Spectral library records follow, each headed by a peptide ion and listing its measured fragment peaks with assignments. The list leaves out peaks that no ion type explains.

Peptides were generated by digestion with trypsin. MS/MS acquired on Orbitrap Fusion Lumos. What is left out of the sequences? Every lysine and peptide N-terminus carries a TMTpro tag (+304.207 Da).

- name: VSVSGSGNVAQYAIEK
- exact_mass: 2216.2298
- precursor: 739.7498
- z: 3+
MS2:
136.076   193 <immonium Y> / 305.214   162 <intact tag> / 363.165   196 <int(AQY)> / 404.282   271 <b1> / 451.319   731 <y1> / 491.314   167 <b2> /
562.350   100 <y2-18> / 572.371   109 <b3-18> / 580.362   1000 <y2> / 590.383   500 <b3> / 677.416   247 <b4> / 693.446   613 <y3> /
734.434   155 <b5> / 764.483   384 <y4> / 821.464   146 <b6> / 878.488   221 <b7> / 927.549   161 <y5> / 928.552   180 <y5+i> /
975.510   80 <b8-17> / 992.531   463 <b8> / 1091.593   185 <b9> / 1162.634   139 <b10>
How sure: 0.99